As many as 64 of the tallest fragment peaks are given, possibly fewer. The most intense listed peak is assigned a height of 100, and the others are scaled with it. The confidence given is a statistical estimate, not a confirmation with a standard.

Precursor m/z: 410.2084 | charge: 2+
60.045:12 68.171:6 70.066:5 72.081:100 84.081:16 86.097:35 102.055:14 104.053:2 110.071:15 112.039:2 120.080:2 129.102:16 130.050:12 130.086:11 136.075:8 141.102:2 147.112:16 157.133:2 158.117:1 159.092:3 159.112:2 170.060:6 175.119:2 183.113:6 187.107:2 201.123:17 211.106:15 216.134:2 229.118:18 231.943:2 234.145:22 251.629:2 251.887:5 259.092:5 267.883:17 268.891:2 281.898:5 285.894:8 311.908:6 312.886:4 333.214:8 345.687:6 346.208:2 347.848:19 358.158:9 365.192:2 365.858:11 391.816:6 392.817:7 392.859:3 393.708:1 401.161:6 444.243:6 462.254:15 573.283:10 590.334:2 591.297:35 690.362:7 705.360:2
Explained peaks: y1 147.112 | y2 234.145 | y3 333.214 | y4 462.254 | y5 591.297 | y6 690.362 | y6^2+ 345.687 | b1 130.050 | b2 229.118 | b3 358.158 | y1-H2O 129.102 | y1-NH3 130.086 | y2-H2O 216.134 | y4-H2O 444.243 | y5-H2O 573.283 | b2-H2O 211.106 | a1 102.055 | a2 201.123 | int. VS-CO 159.112 | int. VS 187.107 | int. EE 259.092 | imm(S) 60.045 | imm(V) 72.081 | imm(K-NH3) 84.081
Proposed peptide: [Acetyl]-SVEEVSK (prob. 99%)
Chemical formula: C34H58N8O15; Calculated mass: 818.4022 Da; Precursor mass error: +0.1 ppm; Source protein: Eukaryotic translation initiation factor 4E (CDC33, P07260)

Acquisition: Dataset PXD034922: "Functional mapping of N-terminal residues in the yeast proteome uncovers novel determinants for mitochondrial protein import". The biological material was derived from Saccharomyces cerevisiae. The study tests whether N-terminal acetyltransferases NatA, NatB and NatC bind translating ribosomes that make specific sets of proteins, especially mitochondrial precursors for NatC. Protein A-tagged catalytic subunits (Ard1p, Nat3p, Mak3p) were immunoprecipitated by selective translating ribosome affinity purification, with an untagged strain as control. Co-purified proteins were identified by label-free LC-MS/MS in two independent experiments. Sample details: strain: BY4741; material: cells; genotype: MAK3-protein A tagged; treatment: bait Mak3p (NatC); extract: IgG affinity purification of translating ribosomes (sel-TRAP). Digested with trypsin. For these measurements the instrument was Q Exactive and fragmentation was done by HCD.